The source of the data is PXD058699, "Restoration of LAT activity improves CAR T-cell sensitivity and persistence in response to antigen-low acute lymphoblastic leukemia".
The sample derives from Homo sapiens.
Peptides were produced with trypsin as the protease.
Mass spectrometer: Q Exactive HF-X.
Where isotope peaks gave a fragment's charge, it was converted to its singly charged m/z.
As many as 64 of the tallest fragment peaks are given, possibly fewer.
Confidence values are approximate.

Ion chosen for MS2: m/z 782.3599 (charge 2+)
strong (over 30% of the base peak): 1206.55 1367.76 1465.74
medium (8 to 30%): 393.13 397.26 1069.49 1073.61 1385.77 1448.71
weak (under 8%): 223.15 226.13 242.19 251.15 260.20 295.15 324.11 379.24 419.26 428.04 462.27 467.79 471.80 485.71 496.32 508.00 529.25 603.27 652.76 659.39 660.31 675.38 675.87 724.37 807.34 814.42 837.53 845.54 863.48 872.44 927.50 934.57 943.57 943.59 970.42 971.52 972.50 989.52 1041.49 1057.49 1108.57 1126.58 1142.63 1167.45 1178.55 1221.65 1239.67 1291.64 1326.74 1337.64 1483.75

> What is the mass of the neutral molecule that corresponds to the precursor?
1562.705 Da, found by subtracting 1.00728 from the m/z and multiplying the difference by 2.

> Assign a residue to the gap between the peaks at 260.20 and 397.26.
It works out to 137.06, which fits histidine (H) (residue mass 137.06).

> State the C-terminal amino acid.
Lysine [K].

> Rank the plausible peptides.
1) S[Phospho]RS[Phospho]PLGFYVHLK | almost certain, 99%

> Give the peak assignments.
b(2)-H3PO4 at 226.13 | y(2)-H2O at 242.19 | y(2) at 260.20 | b(3)-H3PO4 at 393.13 | y(3) at 397.26 | b(8)-H3PO4++ at 485.71 | y(4) at 496.32 | b(5)-H3PO4 at 603.27 | b(10)++ at 652.76 | y(5) at 659.39 | y(7) at 863.48 | b(8)-H3PO4 at 970.42 | b(9)-H3PO4 at 1069.49 | y(9) at 1073.61 | y(10)-H3PO4 at 1142.63 | b(10)-H3PO4 at 1206.55

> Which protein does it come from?
RNA-binding protein 12B (RBM12B, Q8IXT5), residues 278 to 289.